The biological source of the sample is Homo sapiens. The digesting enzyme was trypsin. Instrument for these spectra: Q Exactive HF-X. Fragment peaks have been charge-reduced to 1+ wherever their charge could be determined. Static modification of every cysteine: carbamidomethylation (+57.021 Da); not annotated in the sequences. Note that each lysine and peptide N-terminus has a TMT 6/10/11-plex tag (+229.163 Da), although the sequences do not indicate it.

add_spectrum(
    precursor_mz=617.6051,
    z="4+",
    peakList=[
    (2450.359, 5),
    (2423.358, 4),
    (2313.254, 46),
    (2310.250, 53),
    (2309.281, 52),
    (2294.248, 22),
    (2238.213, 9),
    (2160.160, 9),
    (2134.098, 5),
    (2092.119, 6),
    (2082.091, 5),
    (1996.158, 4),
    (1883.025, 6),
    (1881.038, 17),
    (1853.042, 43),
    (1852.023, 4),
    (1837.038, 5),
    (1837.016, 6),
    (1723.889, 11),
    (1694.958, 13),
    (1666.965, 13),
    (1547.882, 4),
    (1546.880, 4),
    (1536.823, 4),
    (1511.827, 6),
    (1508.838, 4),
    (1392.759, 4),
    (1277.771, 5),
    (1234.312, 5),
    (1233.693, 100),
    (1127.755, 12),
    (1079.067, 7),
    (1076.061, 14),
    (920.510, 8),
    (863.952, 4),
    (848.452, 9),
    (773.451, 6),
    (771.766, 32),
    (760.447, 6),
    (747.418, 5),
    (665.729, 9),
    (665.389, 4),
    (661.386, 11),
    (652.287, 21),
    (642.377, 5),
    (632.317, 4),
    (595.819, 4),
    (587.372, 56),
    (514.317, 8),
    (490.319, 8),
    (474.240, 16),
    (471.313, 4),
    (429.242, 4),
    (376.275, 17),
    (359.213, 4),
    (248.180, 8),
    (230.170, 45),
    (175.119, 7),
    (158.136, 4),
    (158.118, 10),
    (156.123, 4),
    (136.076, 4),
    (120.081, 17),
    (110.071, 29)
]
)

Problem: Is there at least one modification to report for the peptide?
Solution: None.

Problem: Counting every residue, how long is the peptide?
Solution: The peptide has 12 residues.

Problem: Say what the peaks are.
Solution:
  587.372 y3
  230.170 whole tag
  1853.042 a9
  1881.038 b9
  376.275 y1
  120.081 F immonium
  474.240 b2
  1666.965 a8
  1694.958 b8
  665.729 y10^3+ isotope
  490.319 y2
  920.510 y5
  773.451 y4
  2092.119 b11
  1277.771 y6
  1547.882 b7
  665.389 y10^3+
  359.213 b1
  595.819 b6^2+

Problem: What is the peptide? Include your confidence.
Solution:
1. EDTKEEKFWPNK - 99%